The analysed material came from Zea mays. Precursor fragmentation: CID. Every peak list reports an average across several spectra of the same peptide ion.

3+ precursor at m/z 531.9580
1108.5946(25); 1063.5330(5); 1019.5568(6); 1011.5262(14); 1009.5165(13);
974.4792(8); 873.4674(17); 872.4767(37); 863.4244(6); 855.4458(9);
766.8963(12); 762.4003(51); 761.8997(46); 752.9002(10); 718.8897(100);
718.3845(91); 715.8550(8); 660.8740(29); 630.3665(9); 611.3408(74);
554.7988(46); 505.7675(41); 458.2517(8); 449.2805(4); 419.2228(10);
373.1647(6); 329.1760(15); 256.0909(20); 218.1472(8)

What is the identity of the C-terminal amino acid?
K, that is, lysine.

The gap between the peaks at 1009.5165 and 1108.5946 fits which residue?
The interval measures 99.0781 and matches valine (V), residue mass 99.0684.

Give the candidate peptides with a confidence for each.
ASDVLVHQNVLAEAK - 0.99

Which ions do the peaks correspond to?
218.1472 -> y2, 256.0909 -> b3-H2O, 329.1760 -> y3-H2O, 373.1647 -> b4, 449.2805 -> VLVH internal, 554.7988 -> y10²⁺, 611.3408 -> y11²⁺, 630.3665 -> y6, 660.8740 -> y12²⁺, 715.8550 -> b14-NH3²⁺, 718.3845 -> y13²⁺, 718.8897 -> y13²⁺ 13C, 752.9002 -> y14-H2O²⁺, 761.8997 -> y14²⁺, 762.4003 -> y14²⁺ 13C, 855.4458 -> y8-NH3, 872.4767 -> y8, 873.4674 -> y8 13C, 1009.5165 -> y9, 1063.5330 -> b10, 1108.5946 -> y10

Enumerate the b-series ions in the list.
b4 and b10.

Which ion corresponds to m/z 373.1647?
m/z 373.1647: b4, the first 4 residues (ASDV), charge 1+.

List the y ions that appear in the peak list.
y2, y6, y8, y9, y10, y11, y12, y13 and y14.